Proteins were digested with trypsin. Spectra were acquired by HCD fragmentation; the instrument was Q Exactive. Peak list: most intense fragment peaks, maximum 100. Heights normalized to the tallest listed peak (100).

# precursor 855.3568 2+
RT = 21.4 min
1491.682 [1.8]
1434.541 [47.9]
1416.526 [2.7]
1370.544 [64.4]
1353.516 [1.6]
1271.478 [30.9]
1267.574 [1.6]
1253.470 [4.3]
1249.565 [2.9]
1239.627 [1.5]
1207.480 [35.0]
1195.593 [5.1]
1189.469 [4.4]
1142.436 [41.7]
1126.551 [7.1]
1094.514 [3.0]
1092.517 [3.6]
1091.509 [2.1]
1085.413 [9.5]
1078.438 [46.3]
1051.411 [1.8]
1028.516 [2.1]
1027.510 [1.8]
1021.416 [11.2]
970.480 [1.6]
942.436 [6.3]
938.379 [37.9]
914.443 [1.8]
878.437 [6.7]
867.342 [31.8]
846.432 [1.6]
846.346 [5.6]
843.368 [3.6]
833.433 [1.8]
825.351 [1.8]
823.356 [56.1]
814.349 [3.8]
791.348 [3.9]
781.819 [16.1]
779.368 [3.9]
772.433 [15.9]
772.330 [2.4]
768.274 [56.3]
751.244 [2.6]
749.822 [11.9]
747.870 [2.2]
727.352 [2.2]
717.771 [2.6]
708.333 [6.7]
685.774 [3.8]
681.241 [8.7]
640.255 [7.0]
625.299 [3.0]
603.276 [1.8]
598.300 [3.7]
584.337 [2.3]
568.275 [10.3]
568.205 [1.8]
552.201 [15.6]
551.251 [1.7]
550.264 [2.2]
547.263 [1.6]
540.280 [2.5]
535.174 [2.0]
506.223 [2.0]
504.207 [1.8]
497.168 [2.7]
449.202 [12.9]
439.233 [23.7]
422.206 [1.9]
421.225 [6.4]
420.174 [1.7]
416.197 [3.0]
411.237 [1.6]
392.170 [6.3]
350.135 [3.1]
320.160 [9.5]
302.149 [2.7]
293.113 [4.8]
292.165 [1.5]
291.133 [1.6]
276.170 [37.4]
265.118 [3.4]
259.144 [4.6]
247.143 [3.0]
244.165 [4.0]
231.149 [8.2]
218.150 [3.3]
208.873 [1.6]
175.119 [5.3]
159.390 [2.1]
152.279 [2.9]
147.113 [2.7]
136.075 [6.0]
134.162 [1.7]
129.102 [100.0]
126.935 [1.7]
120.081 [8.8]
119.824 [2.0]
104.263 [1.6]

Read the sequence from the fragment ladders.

The precursor at m/z 855.3568, charge 2+, has a neutral mass of 1708.699 Da.

The y-ion series, read from the C-terminus, with a start of 19.018 (water plus a proton):
y1 175.119: +156.101 = R
y3 392.170: +217.051 = tentatively C(+57.02) + G, order unknown
y4 552.201: +160.031 = C(+57.02)
y5 681.241: +129.040 = E
y6 768.274: +87.033 = S
y7 867.342: +99.068 = V
y8 938.379: +71.037 = A
y9 1085.413: +147.034 = M(+15.99)
y10 1142.436: +57.023 = G
y11 1271.478: +129.042 = E
y12 1434.541: +163.063 = Y
From the final y ion to the full peptide (MH+): 275.17 = tentatively F + K, order unknown

b ladder from the N-terminus, baseline proton = 1.007:
b2 276.170: +275.163 = tentatively F + K, order unknown
b3 439.233: +163.063 = Y
b4 568.275: +129.042 = E
b5 625.299: +57.024 = G
b6 772.330: +147.031 = M(+15.99)
b7 843.368: +71.038 = A
b8 942.436: +99.068 = V

So far the sequence reads <gap 275.163>YEGM[+15.9949]AVSEC[+57.0215]<gap 217.051>R, with masses in place of the unread parts.

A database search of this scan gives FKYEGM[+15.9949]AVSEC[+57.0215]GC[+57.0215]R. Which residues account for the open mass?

275.163 Da is FK, whose residues add up to 275.163.
217.051 Da is GC[+57.0215], whose residues add up to 217.052.
Whole peptide: calculated 1708.701 Da, measured 1708.699.

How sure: firm, 99%
Annotation:
ion	m/z
y12-CH4SO	1370.544
y6	768.274
precursor-CH4SO²⁺	823.356
y12	1434.541
y10-CH4SO	1078.438
y10	1142.436
y8	938.379
b2	276.170
y11-CH4SO	1207.480
y7	867.342
y11	1271.478
b3	439.233
y13²⁺	781.819
y4	552.201
y13-CH4SO²⁺	749.822
y9-CH4SO	1021.416
b4	568.275
y9	1085.413
imm(F)	120.081
y5	681.241
b6-CH4SO	708.333
b8-CH4SO	878.437
b3-H2O	421.225
b8	942.436
y3	392.170
imm(Y)	136.075
precursor-H2O²⁺	846.346
y1	175.119
internal-YE	293.113
b2-NH3	259.144
y11-H2O	1253.470
b7-CH4SO	779.368
y12-CH4SO²⁺	685.774
b7	843.368
internal-YE-CO	265.118
internal-YEG	350.135
b10-CH4SO	1094.514
b5	625.299
internal-YEGM[+15.9949]	497.168
y12-H2O	1416.526
y12²⁺	717.771
y6-NH3	751.244
a4	540.280
b6	772.330
b4-H2O	550.264
y4-NH3	535.174
b3-NH3	422.206
a8	914.443
b7-H2O	825.351
b4-NH3	551.251
a3	411.237
internal-KY	292.165